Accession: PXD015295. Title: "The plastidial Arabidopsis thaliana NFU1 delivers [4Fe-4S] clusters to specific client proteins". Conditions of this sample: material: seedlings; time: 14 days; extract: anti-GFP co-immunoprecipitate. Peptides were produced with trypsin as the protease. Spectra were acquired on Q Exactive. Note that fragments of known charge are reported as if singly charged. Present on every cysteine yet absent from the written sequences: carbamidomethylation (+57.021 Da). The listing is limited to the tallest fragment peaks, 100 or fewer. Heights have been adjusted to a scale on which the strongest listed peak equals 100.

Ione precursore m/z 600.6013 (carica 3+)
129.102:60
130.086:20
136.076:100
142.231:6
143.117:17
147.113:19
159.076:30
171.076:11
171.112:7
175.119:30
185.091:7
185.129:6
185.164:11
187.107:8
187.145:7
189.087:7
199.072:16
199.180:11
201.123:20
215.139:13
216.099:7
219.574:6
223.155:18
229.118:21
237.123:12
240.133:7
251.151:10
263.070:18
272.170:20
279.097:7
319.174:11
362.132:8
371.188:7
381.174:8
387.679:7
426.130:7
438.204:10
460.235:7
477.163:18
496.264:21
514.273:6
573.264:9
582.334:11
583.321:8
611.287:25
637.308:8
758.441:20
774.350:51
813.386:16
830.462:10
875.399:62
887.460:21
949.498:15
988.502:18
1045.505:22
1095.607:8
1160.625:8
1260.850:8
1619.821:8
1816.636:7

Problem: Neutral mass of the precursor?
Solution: Neutral mass: 1798.782 Da; formula: (m/z − 1.00728) × 3.

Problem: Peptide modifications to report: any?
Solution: Reportable modification: yes; oxidation on M5.

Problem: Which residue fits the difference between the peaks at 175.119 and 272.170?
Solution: Observed 97.051, residue mass 97.053, matched to proline (P).

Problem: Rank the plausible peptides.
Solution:
1) ESYDM(ox)LGITYDSHPR [99%]

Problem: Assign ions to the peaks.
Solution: 136.076 = immonium Y | 875.399 = y7 | 774.350 = y6 | 175.119 = y1 | 611.287 = y5 | 1045.505 = y9 | 496.264 = y4 | 272.170 = y2 | 263.070 = int DM(ox) | 477.163 = b4-H2O | 143.117 = int LG-CO | 199.072 = b2-H2O | 215.139 = int IT | 438.204 = y7 2+ | 362.132 = b3-H2O | 426.130 = int YDM(ox) | 189.087 = a2 | 187.145 = int IT-CO | 171.112 = int LG | 387.679 = y6 2+ | 279.097 = int YD

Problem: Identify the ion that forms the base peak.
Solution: The signal at m/z 136.076 is annotated immonium Y: the immonium ion of tyrosine.

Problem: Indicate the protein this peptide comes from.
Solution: NAD(P)H-quinone oxidoreductase subunit J, chloroplastic (ndhJ, P56754), residues 113 to 127.

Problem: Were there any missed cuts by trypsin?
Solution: No site was missed.

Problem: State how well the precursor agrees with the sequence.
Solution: theoretical_mz=600.6017; error=-0.6 ppm.